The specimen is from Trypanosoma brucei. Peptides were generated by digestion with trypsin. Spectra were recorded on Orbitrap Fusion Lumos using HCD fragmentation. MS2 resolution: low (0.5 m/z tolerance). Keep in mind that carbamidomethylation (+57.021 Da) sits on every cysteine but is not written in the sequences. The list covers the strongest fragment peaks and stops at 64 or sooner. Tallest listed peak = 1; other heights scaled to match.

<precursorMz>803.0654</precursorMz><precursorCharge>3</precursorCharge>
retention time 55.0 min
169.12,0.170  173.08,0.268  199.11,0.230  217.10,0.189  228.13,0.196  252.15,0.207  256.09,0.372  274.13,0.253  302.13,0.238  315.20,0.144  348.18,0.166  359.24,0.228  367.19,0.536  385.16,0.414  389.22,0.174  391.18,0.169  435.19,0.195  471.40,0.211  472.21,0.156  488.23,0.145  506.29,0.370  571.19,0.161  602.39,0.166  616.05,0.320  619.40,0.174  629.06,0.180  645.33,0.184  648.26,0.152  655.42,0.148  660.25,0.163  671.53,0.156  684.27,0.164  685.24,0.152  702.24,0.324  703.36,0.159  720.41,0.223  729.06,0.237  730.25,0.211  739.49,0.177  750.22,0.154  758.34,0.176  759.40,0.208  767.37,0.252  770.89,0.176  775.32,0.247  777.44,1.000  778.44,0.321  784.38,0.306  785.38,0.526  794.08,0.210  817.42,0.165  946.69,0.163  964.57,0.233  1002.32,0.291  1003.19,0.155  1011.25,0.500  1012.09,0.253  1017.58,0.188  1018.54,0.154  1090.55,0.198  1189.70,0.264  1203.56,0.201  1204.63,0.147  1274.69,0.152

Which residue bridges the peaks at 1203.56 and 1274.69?
The residue mass of alanine (A) is 71.04, which matches the gap of 71.13.

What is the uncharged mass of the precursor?
Mass (neutral) 2406.174 Da, computed as (m/z − 1.00728) × 3.

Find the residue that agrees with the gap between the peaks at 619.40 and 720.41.
Gap 101.01: threonine (T), residue mass 101.05.

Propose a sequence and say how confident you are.
DTGIGMTREELAENLGTIAGSGSK [secure, 99%]

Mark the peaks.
{"b2-H2O": 199.11, "b2": 217.10, "b3-H2O": 256.09, "b3": 274.13, "a4": 359.24, "y9(2+)": 389.22, "y5": 435.19, "y6-H2O": 488.23, "y6": 506.29, "b11(2+) or y7-NH3": 602.39, "y7": 619.40, "b12-H2O(2+)": 629.06, "b13(2+)": 702.24, "y8": 720.41, "b14(2+) or y9-H2O": 759.40, "y9": 777.44, "y9 isotope": 778.44, "y20(2+)": 1011.25, "b10": 1090.55, "b11": 1203.56, "b12": 1274.69}